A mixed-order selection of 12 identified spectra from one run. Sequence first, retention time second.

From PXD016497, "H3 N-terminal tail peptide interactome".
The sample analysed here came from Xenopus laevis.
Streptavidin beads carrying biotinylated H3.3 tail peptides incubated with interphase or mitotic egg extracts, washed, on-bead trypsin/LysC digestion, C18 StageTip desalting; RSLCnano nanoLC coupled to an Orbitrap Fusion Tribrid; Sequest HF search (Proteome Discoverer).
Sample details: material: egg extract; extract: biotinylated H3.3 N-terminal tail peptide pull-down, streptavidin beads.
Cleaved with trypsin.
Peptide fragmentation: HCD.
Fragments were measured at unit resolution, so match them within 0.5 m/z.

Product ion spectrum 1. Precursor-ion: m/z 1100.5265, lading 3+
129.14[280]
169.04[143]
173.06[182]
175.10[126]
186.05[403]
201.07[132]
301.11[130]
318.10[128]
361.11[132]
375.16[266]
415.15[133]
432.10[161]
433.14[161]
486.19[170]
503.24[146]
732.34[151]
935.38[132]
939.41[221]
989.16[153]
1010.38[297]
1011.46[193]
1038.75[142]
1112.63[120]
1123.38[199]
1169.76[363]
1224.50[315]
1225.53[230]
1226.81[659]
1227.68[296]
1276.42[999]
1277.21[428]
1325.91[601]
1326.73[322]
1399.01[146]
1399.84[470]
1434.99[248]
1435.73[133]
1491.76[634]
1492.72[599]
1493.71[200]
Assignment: ANMDAFVVDNFVNNEKPAVTLASNFTDAER
Certainty: 99%
Peak assignments: 1276.42 (y23 2+), 1226.81 (y22 2+), 1491.76 (y14), 1325.91 (y24 2+), 1492.72 (y14 iso1), 186.05 (b2), 1224.50 (y11 or b11), 1010.38 (y9), 375.16 (y3), 1434.99 (y26 2+), 939.41 (y8), 1123.38 (y10), 1011.46 (y9 iso1), 486.19 (b5-NH3), 432.10 (b4), 989.16 (y18 2+ or b18 2+), 732.34 (b7-NH3), 503.24 (b5), 1399.01 (y25 2+), 169.04 (b2-NH3), 1038.75 (y19 2+ or b19 2+), 415.15 (b4-NH3), 935.38 (a9), 175.10 (y1)
Retention time: 95.1 min

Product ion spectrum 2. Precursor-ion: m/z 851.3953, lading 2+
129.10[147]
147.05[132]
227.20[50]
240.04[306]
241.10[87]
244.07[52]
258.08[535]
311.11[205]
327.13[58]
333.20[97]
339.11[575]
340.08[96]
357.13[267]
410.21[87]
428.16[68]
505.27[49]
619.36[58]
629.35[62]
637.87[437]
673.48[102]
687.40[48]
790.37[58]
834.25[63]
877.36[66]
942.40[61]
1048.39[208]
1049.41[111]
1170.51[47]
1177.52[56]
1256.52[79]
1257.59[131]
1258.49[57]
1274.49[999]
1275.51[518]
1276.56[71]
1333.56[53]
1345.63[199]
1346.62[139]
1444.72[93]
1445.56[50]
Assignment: EQVAPEGNSGNNTAWK
Certainty: 99%
Peak assignments: 1274.49 (y12), 339.11 (b3-H2O), 258.08 (b2), 1275.51 (y12 iso1), 637.87 (y12 2+), 240.04 (b2-H2O), 357.13 (b3), 1048.39 (y10), 1345.63 (y13), 129.10 (y1-H2O), 1346.62 (y13 iso1), 147.05 (y1), 1257.59 (y12-NH3), 1049.41 (y10 iso1), 673.48 (y13 2+), 333.20 (y2), 1444.72 (y14), 410.21 (b4-H2O), 1256.52 (y12-H2O), 428.16 (b4), 877.36 (y8), 619.36 (y5), 790.37 (y7), 1258.49 (y12-NH3 iso1), 1177.52 (y11), 1445.56 (y14 iso1), 505.27 (y4)
Retention time: 15.8 min

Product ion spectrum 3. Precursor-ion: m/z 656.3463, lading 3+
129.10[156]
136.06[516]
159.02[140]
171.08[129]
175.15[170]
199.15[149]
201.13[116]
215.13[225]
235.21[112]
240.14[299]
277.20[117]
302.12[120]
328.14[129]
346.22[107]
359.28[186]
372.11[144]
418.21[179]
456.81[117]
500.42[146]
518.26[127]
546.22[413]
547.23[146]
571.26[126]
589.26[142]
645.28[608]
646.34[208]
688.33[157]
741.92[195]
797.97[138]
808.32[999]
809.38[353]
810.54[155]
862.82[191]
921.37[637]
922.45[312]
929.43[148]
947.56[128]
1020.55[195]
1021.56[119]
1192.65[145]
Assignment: GSLTPTFATAVLYVQNER
Certainty: 99%
Peak assignments: 808.32 (y6), 921.37 (y7), 645.28 (y5), 136.06 (immonium Y), 546.22 (y4), 809.38 (y6 iso1), 922.45 (y7 iso1), 240.14 (b3-H2O), 646.34 (y5 iso1), 1020.55 (y8), 359.28 (b4), 418.21 (y3), 175.15 (y1), 929.43 (b10-H2O), 547.23 (y4 iso1), 1192.65 (y10), 947.56 (b10), 1021.56 (y8 iso1)
Retention time: 84.2 min

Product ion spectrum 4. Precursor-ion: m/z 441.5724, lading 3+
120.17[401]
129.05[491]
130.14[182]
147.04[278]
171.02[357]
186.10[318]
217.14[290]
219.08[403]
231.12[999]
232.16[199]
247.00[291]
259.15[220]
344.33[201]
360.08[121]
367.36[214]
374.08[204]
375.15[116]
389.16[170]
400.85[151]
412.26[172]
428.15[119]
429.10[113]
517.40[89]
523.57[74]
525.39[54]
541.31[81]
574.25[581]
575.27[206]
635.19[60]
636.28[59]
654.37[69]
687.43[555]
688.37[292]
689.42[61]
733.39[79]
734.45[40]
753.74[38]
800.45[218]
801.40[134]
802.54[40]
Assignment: EFDMLLGKLEK
Certainty: 99%
Peak assignments: 574.25 (y5), 687.43 (y6), 129.05 (y1-H2O), 120.17 (immonium F), 688.37 (y6 iso1), 147.04 (y1), 800.45 (y7), 575.27 (y5 iso1), 374.08 (b3-H2O), 344.33 (y6 2+), 389.16 (y3), 400.85 (y7 2+), 801.40 (y7 iso1), 517.40 (y4)
Retention time: 62.5 min

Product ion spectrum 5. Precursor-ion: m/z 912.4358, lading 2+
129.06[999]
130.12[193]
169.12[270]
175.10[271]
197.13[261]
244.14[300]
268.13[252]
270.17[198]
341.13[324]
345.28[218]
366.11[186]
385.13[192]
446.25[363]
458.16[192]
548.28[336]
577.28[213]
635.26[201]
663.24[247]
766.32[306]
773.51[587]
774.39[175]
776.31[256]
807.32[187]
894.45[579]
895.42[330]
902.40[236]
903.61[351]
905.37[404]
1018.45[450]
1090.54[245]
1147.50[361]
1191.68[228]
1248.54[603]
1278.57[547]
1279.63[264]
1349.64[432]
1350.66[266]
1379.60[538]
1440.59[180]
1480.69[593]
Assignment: YDPVASTSTEPETTLGR
Certainty: 99%
Peak assignments: 773.51 (y7 or y15 2+), 1278.57 (y12), 1349.64 (y13), 446.25 (y4), 903.61 (prec-H2O 2+), 175.10 (y1), 1350.66 (y13 iso1), 1279.63 (y12 iso1), 1090.54 (y10), 902.40 (y8), 1191.68 (y11), 345.28 (y3), 458.16 (b4-NH3)
Retention time: 43.4 min

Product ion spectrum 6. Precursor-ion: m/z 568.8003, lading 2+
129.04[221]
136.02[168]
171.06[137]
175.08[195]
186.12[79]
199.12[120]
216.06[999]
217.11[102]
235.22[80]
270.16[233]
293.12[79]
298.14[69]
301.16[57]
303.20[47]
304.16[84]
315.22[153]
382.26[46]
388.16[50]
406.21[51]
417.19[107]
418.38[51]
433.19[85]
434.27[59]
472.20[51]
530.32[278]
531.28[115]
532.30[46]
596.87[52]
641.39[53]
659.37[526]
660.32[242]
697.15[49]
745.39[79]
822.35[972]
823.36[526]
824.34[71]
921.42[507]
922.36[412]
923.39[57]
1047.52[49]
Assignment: TNVYELLER
Certainty: 99%
Peak assignments: 216.06 (b2), 822.35 (y6), 823.36 (y6 iso1), 659.37 (y5), 921.42 (y7), 530.32 (y4), 660.32 (y5 iso1), 175.08 (y1), 136.02 (immonium Y), 315.22 (b3), 199.12 (b2-NH3), 531.28 (y4 iso1), 417.19 (y3), 304.16 (y2), 298.14 (b3-NH3), 641.39 (y5-H2O)
Retention time: 56.4 min

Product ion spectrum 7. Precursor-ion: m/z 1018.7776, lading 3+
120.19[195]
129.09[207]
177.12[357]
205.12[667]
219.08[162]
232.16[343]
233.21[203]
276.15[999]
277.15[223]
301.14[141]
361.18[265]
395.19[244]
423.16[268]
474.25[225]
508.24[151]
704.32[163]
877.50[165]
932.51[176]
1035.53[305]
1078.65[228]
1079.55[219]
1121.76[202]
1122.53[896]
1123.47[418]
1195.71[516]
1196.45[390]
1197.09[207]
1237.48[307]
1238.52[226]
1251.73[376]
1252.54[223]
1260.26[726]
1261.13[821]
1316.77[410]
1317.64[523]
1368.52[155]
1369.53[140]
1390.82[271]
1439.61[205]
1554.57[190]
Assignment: GFAFIEFSSAEDAKDAMDSCNNTEIEGR
Certainty: 99%
Peak assignments: 276.15 (b3), 1122.53 (y10), 1260.26 (y23 2+), 205.12 (b2), 1195.71 (y22 2+), 1123.47 (y10 iso1), 1316.77 (y24 2+), 177.12 (a2), 232.16 (y2), 1237.48 (y11), 1035.53 (y9), 423.16 (b4), 361.18 (y3), 395.19 (a4), 1078.65 (y20 2+), 1238.52 (y11 iso1), 474.25 (y4), 1439.61 (y13), 1121.76 (y21 2+), 120.19 (immonium F), 1554.57 (y14), 932.51 (y8), 877.50 (y16 2+), 704.32 (y6), 1368.52 (y12), 508.24 (a5), 1369.53 (y12 iso1)
Retention time: 83.1 min

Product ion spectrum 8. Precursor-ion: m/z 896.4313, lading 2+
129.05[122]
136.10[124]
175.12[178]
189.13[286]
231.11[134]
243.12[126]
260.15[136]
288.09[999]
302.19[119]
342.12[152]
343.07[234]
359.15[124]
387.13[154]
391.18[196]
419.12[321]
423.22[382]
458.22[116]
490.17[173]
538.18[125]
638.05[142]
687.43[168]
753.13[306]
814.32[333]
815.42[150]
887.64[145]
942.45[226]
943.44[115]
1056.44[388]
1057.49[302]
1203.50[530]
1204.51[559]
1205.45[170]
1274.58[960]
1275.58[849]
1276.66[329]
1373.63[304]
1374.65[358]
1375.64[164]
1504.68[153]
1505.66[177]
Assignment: MGVMVAFNKFEDFTR
Certainty: 99%
Peak assignments: 288.09 (b3), 1274.58 (y10), 1275.58 (y10 iso1), 1203.50 (y9), 1056.44 (y8), 423.22 (y3), 814.32 (y6), 419.12 (b4), 753.13 (y12 2+), 1373.63 (y11), 1057.49 (y8 iso1), 189.13 (b2), 942.45 (y7), 391.18 (a4), 175.12 (y1), 1505.66 (y12 iso1), 490.17 (a5), 687.43 (y11 2+), 1504.68 (y12), 815.42 (y6 iso1), 887.64 (prec-H2O 2+), 638.05 (y10 2+), 260.15 (a3), 538.18 (y4), 943.44 (y7 iso1)
Retention time: 73.8 min

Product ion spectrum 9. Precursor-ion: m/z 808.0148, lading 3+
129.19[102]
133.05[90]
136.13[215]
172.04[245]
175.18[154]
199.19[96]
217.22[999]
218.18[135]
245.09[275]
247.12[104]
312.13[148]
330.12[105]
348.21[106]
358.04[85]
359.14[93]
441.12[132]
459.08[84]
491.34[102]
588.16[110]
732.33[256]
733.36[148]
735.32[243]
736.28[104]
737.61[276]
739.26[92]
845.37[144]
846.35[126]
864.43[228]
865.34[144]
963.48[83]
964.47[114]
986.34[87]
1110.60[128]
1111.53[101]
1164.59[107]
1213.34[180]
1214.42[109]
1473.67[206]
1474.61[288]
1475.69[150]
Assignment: MIMDTAGNDPYCFVEFFEHR
Certainty: 99%
Peak assignments: 217.22 (a2), 737.61 (y11 2+), 245.09 (b2), 735.32 (y5), 864.43 (y6), 136.13 (immonium Y), 1473.67 (y11), 1213.34 (y9), 175.18 (y1), 312.13 (y2), 865.34 (y6 iso1), 441.12 (y3), 1110.60 (y8), 588.16 (y4), 1214.42 (y9 iso1), 348.21 (a3), 736.28 (y5 iso1), 491.34 (b4), 1111.53 (y8 iso1), 358.04 (b3-H2O), 963.48 (y7)
Retention time: 102.1 min

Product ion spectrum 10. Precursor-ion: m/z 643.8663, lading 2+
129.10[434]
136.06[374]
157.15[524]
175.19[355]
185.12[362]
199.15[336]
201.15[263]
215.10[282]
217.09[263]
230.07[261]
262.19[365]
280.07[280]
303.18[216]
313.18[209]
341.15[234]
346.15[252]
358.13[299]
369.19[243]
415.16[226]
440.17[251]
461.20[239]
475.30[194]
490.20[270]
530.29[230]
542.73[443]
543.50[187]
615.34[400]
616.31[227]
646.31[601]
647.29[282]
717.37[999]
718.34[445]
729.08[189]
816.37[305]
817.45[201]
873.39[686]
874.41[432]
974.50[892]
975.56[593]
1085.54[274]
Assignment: ALQTGVAGVMLAR
Certainty: 99%
Peak assignments: 717.37 (y7), 974.50 (y10), 873.39 (y9), 646.31 (y6), 975.56 (y10 iso1), 157.15 (a2 or y1-H2O), 718.34 (y7 iso1), 874.41 (y9 iso1), 185.12 (b2), 175.19 (y1), 816.37 (y8), 647.29 (y6 iso1), 1085.54 (y11-NH3), 490.20 (y4), 341.15 (y3-H2O), 313.18 (b3), 817.45 (y8 iso1)
Retention time: 53.2 min

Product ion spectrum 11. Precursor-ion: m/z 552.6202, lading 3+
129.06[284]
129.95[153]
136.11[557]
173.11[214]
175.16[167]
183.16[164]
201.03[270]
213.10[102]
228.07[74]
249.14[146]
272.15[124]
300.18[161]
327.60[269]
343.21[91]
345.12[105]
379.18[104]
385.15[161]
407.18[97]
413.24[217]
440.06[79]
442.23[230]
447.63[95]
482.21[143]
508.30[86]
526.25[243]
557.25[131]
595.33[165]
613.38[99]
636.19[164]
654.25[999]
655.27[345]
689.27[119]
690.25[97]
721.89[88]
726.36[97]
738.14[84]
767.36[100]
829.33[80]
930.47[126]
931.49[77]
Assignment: EAPCVLIYIPDGHTK
Certainty: 99%
Peak assignments: 654.25 (y6), 136.11 (immonium Y), 655.27 (y6 iso1), 129.06 (y1-H2O), 201.03 (b2), 327.60 (y6 2+), 442.23 (y4), 173.11 (a2), 595.33 (b6-H2O), 636.19 (b12 2+ or y6-H2O), 385.15 (y3), 482.21 (b5-H2O), 557.25 (y5), 930.47 (y8), 767.36 (y7), 613.38 (b6), 726.36 (b7), 931.49 (y8 iso1)
Retention time: 64.3 min

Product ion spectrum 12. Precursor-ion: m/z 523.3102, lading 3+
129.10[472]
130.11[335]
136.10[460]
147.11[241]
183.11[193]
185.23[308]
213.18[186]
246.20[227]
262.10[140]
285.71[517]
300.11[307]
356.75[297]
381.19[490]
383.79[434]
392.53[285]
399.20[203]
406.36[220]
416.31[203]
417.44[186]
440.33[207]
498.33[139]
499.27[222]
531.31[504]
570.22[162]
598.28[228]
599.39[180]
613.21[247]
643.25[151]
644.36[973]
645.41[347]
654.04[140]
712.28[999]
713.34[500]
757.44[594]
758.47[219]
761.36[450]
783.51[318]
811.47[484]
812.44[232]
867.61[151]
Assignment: VGREGVNVLLDAVVK
Certainty: 99%
Peak assignments: 712.28 (b7), 644.36 (y6), 757.44 (y7), 531.31 (y5), 713.34 (b7 iso1), 811.47 (b8), 129.10 (a2 or y1-H2O), 645.41 (y6 iso1), 356.75 (b7 2+), 147.11 (y1), 812.44 (b8 iso1), 598.28 (b6), 246.20 (y2), 499.27 (b5), 406.36 (b8 2+), 758.47 (y7 iso1), 416.31 (y4), 399.20 (y4-NH3)
Retention time: 60.7 min